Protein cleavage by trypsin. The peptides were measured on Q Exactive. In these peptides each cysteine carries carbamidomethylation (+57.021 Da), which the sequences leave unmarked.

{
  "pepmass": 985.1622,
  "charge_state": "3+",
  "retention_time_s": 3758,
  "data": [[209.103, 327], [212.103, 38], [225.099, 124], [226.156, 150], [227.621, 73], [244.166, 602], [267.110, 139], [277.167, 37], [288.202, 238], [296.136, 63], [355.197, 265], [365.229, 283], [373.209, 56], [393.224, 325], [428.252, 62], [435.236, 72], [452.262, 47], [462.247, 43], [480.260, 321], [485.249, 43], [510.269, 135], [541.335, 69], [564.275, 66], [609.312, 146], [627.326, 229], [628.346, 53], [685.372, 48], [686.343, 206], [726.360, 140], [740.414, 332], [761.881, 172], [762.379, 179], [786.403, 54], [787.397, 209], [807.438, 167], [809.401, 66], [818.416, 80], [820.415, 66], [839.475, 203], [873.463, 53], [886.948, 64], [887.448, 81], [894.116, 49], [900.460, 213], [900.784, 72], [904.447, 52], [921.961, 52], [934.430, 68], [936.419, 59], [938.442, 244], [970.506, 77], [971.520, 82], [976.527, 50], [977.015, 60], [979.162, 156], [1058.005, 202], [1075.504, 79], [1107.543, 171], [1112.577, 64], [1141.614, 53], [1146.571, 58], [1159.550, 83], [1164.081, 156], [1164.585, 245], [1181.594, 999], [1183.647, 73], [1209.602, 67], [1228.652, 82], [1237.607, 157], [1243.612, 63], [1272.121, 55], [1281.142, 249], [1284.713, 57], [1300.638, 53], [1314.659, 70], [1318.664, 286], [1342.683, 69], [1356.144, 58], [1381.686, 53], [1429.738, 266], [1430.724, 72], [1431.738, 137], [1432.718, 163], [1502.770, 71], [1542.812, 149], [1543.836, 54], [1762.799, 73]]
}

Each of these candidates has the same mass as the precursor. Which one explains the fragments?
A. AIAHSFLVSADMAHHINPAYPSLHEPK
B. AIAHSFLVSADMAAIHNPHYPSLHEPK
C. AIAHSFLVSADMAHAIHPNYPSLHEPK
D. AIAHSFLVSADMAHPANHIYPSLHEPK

C, peptide AIAHSFLVSADMAHAIHPNYPSLHEPK. Compare the matched b and y ions: 21 for A, 21 for B, 27 for C and 21 for D.

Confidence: high
Matched peaks: 209.103 internal AH, 212.103 internal PN, 225.099 internal HS, 226.156 y2-H2O+, 244.166 y2+, 267.110 internal HE, 296.136 internal AHS, 355.197 y3-H2O+, 365.229 a4+, 373.209 y3+, 393.224 b4+, 435.236 internal PSLH, 452.262 a5+, 462.247 b5-H2O+, 480.260 b5+, 485.249 internal HSFL, 510.269 y4+, 564.275 internal PSLHE, 609.312 b6-H2O+, 627.326 b6+, 726.360 b14++, 740.414 b7+, 761.881 b15++, 762.379 b15++ M+1, 807.438 y7+, 809.401 b16-H2O++, 818.416 b16++, 820.415 y14++, 839.475 b8+, 886.948 b17++, 887.448 b17++ M+1, 970.506 y8+, 979.162 p-H2O+++, 1058.005 y19++, 1107.543 y20++, 1112.577 b11+, 1164.081 y21++, 1164.585 y10-NH3+, 1181.594 y10+, 1237.607 y22++, 1243.612 b12+, 1272.121 y23-H2O++, 1281.142 y23++, 1300.638 y11-H2O+, 1314.659 b13+, 1318.664 y11+, 1431.738 y12+, 1432.718 y26-H2O++, 1502.770 y13+